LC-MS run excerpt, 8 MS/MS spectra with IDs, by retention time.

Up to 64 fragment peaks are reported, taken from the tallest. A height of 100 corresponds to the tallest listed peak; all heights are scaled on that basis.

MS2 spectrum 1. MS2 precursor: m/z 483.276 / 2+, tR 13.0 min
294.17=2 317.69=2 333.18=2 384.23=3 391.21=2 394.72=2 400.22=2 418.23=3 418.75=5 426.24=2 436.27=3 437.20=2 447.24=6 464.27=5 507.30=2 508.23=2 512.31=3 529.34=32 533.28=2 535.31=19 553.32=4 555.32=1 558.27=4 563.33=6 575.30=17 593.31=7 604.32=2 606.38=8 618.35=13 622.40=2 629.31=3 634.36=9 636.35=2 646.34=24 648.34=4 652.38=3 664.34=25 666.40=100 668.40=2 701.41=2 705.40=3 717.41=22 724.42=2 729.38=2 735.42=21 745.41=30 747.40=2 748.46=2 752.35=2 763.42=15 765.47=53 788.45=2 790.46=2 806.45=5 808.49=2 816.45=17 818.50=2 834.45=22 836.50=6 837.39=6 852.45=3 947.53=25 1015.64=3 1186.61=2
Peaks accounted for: 294.17: internal HR, 418.75: y(8)^2+, 464.27: internal AVHR, 512.31: y(5)-NH3, 529.34: y(5), 575.30: b(5)-H2O, 593.31: b(5), 636.35: a(6), 646.34: b(6)-H2O, 664.34: b(6), 666.40: y(6), 735.42: a(7), 745.41: b(7)-H2O, 763.42: b(7), 765.47: y(7), 806.45: a(8), 834.45: b(8), 836.50: y(8)
Proposed peptide: EAVHRAVAL
Assignment confidence: very high
Chemical formula: C42H72N14O12
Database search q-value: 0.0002
Protein's organism: Homo sapiens
Order taken from the database: none

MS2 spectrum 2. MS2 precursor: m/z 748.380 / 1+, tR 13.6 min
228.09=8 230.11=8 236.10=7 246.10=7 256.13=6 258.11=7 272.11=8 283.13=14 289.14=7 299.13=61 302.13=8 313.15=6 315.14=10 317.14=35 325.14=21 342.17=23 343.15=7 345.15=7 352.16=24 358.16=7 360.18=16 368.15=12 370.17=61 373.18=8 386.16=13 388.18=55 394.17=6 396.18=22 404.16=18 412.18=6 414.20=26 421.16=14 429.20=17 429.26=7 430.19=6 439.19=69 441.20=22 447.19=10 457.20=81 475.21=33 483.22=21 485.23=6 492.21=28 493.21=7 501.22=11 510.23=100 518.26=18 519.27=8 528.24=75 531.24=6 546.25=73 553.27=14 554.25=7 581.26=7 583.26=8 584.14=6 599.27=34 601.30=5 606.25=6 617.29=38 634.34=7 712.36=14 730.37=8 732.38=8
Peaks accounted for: 230.11: b(3), 246.10: internal SAS, 299.13: b(4)-H2O, 317.14: b(4), 360.18: a(5), 370.17: b(5)-H2O, 388.18: b(5), 457.20: b(6)-H2O, 475.21: b(6), 518.26: a(7), 519.27: y(6), 528.24: b(7)-H2O, 546.25: b(7), 599.27: b(8)-H2O, 617.29: b(8), 730.37: precursor-H2O
Proposed peptide: SAASASAAL
Assignment confidence: very high
Chemical formula: C30H53N9O13
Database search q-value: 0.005
Protein's organism: Homo sapiens
Order taken from the database: S1-A3

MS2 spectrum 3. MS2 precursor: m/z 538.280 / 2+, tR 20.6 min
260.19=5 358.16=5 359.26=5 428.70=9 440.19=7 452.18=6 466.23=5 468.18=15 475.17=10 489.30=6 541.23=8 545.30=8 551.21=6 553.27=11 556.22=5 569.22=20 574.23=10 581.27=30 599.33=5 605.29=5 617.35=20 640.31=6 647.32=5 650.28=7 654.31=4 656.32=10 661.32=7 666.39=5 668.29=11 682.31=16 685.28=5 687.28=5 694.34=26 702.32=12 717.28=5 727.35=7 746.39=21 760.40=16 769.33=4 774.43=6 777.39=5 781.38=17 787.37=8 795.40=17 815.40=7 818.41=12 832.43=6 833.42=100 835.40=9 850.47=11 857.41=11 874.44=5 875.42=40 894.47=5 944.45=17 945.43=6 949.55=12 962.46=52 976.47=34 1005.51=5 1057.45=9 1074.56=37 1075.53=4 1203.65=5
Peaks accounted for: 260.19: y(2), 358.16: internal EEV, 359.26: y(3), 475.17: internal ESEE, 599.33: y(5)-H2O, 617.35: y(5), 717.28: b(6), 746.39: y(6), 815.40: y(7)-H2O, 833.42: y(7), 944.45: b(8), 945.43: y(8)-NH3, 962.46: y(8), 1075.53: precursor
Proposed peptide: LESEEEVKL
Assignment confidence: very high
Chemical formula: C46H78N10O19
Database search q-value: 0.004
Protein's organism: Homo sapiens
Order taken from the database: none

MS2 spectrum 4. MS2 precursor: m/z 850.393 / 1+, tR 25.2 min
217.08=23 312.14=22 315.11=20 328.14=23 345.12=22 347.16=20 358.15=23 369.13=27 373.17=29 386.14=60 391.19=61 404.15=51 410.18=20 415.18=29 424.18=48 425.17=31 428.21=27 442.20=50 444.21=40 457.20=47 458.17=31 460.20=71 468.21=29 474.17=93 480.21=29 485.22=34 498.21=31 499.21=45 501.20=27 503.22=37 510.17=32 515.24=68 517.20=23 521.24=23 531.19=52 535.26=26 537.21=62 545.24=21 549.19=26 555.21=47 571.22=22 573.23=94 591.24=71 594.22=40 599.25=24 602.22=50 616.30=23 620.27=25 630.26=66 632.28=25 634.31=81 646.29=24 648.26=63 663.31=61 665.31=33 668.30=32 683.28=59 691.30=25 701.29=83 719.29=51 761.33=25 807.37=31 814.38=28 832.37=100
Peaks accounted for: 217.08: b(2), 373.17: b(4), 391.19: y(4), 442.20: b(5)-H2O, 460.20: b(5), 535.26: y(6), 573.23: b(6)-H2O, 591.24: b(6), 616.30: y(7)-H2O, 620.27: a(7), 630.26: b(7)-H2O, 634.31: y(7), 648.26: b(7), 691.30: a(8), 701.29: b(8)-H2O, 719.29: b(8), 832.37: precursor-H2O
Proposed peptide: SEVGSMGAL
Assignment confidence: very high
Chemical formula: C34H59N9O14S
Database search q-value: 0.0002
Protein's organism: Homo sapiens
Order taken from the database: S1-E2

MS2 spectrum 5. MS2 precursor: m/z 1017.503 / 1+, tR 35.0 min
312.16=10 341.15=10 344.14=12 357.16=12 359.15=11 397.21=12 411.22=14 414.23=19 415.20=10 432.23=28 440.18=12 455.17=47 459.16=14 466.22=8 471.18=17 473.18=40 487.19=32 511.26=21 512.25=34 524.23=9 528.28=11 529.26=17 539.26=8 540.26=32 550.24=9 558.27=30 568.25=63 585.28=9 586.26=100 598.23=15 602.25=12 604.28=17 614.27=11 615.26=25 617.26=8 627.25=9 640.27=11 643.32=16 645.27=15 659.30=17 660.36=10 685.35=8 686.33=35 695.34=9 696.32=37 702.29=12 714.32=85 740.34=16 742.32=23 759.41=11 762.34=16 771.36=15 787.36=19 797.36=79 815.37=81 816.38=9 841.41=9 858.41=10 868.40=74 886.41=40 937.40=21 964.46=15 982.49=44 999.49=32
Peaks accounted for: 344.14: internal EVD, 414.23: y(4)-H2O, 455.17: b(4)-H2O, 473.18: b(4), 558.27: a(5), 568.25: b(5)-H2O, 586.26: b(5), 643.32: y(6)-NH3, 686.33: a(6), 714.32: b(6), 759.41: y(7), 797.36: b(7)-H2O, 815.37: b(7), 816.38: b(7) M+1, 858.41: a(8), 868.40: b(8)-H2O, 886.41: b(8), 999.49: precursor-H2O
Proposed peptide: EEVDLQTAL
Assignment confidence: very high
Chemical formula: C43H72N10O18
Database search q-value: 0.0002
Protein's organism: Homo sapiens
Order taken from the database: V3-D4

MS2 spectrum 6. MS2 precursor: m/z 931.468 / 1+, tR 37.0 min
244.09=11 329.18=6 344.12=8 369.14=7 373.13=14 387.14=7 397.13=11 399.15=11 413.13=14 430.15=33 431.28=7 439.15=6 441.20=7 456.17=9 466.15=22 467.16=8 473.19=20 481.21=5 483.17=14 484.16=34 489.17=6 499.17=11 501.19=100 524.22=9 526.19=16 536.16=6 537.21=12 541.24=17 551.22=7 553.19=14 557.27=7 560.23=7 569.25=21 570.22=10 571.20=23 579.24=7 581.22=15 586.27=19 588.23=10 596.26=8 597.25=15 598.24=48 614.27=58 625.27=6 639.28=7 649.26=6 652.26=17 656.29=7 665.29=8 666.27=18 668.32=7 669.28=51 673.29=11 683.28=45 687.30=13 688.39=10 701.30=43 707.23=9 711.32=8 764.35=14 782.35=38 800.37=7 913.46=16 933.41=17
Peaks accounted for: 244.09: b(2), 329.18: internal GALS, 373.13: b(3), 387.14: internal EEGA, 413.13: b(4)-NH3, 430.15: b(4), 431.28: y(4), 473.19: a(5), 483.17: b(5)-H2O, 484.16: b(5)-NH3, 501.19: b(5), 586.27: a(6), 596.26: b(6)-H2O, 597.25: b(6)-NH3, 614.27: b(6), 683.28: b(7)-H2O, 688.39: y(7), 701.30: b(7), 782.35: b(8)-H2O, 800.37: b(8), 913.46: precursor-H2O
Proposed peptide: NEEGALSVL
Assignment confidence: very high
Chemical formula: C39H66N10O16
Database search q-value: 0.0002
Protein's organism: Homo sapiens
Order taken from the database: N1-E2

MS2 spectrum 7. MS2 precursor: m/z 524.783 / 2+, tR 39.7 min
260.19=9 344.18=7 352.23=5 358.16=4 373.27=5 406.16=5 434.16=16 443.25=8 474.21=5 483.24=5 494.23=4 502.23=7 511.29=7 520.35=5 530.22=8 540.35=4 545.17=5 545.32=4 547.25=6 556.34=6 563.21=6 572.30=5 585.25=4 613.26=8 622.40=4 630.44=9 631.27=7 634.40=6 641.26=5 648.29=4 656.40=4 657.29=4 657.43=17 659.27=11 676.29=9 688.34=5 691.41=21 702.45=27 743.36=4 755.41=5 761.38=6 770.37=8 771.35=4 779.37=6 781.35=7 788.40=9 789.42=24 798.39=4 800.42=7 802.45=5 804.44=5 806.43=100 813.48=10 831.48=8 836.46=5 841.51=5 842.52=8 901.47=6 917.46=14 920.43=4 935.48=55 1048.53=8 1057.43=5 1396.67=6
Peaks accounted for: 260.19: y(2), 358.16: b(3), 373.27: y(3), 434.16: internal DGNF, 520.35: y(4), 634.40: y(5), 648.29: a(6), 659.27: b(6)-NH3, 676.29: b(6), 691.41: y(6), 771.35: b(7)-H2O, 789.42: y(7)-NH3, 806.43: y(7), 917.46: b(8), 935.48: y(8)
Proposed peptide: LEDGNFLKL
Assignment confidence: very high
Chemical formula: C48H77N11O15
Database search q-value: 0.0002
Protein's organism: Homo sapiens
Order taken from the database: none

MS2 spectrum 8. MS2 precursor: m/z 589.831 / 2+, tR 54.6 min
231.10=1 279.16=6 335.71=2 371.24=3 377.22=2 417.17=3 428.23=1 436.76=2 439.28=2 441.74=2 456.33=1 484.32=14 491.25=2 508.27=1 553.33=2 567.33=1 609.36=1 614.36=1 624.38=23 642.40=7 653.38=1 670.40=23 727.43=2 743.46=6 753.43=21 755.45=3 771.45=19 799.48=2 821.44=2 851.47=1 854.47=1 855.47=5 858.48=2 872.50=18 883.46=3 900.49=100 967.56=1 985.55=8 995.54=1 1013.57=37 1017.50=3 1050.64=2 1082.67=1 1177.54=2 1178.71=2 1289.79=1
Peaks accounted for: 231.10: internal TE, 279.16: y(2), 335.71: b(5)^2+, 371.24: b(3), 377.22: b(6)-H2O^2+, 417.17: internal WTE, 441.74: b(7)-H2O^2+, 456.33: a(4), 484.32: b(4), 491.25: y(4)-H2O, 642.40: a(5), 653.38: b(5)-NH3, 670.40: b(5), 743.46: a(6), 753.43: b(6)-H2O, 771.45: b(6), 872.50: a(7), 883.46: b(7)-NH3, 900.49: b(7), 995.54: b(8)-H2O, 1013.57: b(8)
Proposed peptide: RTLLWTELF
Assignment confidence: very high
Chemical formula: C57H87N13O14
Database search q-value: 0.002
Protein's organism: Homo sapiens
Order taken from the database: R1-L3

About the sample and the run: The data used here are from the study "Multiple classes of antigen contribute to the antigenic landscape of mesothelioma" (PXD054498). This one is from Homo sapiens. There was no protease digestion in this experiment. Acquisition instrument: Bruker Daltonics timsTOF series.